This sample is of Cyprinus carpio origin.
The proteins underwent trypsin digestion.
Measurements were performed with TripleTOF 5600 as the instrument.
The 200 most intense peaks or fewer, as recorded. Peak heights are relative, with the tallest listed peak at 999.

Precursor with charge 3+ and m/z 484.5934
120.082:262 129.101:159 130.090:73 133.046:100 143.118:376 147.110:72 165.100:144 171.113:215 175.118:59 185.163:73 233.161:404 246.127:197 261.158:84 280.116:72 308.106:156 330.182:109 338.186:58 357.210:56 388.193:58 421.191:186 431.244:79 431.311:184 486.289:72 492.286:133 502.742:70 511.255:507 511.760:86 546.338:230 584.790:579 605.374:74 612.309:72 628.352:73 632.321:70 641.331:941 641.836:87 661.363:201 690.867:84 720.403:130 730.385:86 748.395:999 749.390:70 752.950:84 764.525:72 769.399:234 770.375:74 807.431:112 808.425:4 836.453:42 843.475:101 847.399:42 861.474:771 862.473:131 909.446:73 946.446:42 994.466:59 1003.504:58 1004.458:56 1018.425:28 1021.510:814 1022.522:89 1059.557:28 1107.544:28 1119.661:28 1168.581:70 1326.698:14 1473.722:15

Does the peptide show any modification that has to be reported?
Yes; carbamidomethylation on C5.

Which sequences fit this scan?
AVLFC(+57.02)LSDDKKR
Certainty: 0.99

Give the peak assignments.
F immonium 120.08 | a2 143.12 | b2 171.11 | y1 175.12 | int LF 261.16 | int FC(+57.02) 308.11 | int LFC(+57.02) 421.19 | y7++ 431.24 | y3 431.31 | y8-NH3++ 502.74 | y8++ 511.26 | y8++ isotope 511.76 | y4 546.34 | y9++ 584.79 | y10-H2O++ 632.32 | y10++ 641.33 | y10++ isotope 641.84 | y5 661.36 | y11++ 690.87 | y6-H2O 730.39 | y6 748.40 | y7-H2O 843.48 | y7 861.47 | y7 isotope 862.47 | y8-H2O 1003.50 | y8 1021.51 | y8 isotope 1022.52 | y9 1168.58

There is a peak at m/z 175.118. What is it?
m/z 175.118 = y1; the last residue (R), charge 1+.

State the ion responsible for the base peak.
m/z 748.395 is labelled y6, which refers to the last 6 residues (SDDKKR), charge 1+.

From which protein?
Cofilin 1 (A0A8C1U8P6), residues 76 to 87 (shared; other genes: 1).